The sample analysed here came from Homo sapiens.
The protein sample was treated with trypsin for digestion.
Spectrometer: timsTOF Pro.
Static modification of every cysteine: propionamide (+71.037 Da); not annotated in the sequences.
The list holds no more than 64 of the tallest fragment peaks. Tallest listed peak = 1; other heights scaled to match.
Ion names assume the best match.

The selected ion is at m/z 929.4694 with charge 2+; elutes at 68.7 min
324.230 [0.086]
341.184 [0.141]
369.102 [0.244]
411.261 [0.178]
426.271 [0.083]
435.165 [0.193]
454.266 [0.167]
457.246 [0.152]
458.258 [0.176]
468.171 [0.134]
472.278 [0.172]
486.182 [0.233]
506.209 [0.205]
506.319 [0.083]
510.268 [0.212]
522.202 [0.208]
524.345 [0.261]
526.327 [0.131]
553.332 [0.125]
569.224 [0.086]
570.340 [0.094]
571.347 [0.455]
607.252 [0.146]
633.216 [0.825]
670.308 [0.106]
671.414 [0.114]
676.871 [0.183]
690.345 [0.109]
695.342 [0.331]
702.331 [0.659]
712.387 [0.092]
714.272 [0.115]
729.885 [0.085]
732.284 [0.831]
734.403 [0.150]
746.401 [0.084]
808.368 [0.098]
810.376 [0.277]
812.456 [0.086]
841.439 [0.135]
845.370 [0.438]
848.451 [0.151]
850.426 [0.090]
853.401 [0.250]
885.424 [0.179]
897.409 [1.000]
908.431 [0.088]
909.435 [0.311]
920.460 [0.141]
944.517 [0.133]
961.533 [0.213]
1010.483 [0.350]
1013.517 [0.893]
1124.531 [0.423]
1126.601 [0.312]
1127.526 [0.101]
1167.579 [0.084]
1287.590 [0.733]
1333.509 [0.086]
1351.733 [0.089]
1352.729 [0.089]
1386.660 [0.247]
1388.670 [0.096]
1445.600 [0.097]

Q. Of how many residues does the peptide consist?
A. 17 amino acid residues.

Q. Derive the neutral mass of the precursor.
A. The value is 1856.924 Da, the product of (m/z − 1.00728) and 2.

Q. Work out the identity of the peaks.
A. y4+ = 510.268, y6+ +GQ = 695.342, y7+ +D = 810.376, y8+ +S = 897.409, y9+ +I = 1010.483, y10+ +N = 1124.531, y11+ +Y = 1287.590, y12+ +V = 1386.660, b5+ = 472.278, b6+ +V = 571.347, b7+ +Y = 734.403, b8+ +N = 848.451, b9+ +I = 961.533, b4-H2O+ = 341.184, b5-H2O+ = 454.266, b6-H2O+ = 553.332, b9-NH3+ = 944.517, parent-H2O++ = 920.460

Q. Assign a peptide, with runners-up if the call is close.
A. LASSLVYNISDGQFTSR (firm)

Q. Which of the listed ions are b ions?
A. b5, b6, b7, b8 and b9.

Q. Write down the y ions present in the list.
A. y4, y6, y7, y8, y9, y10, y11 and y12.

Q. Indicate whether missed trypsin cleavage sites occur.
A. No.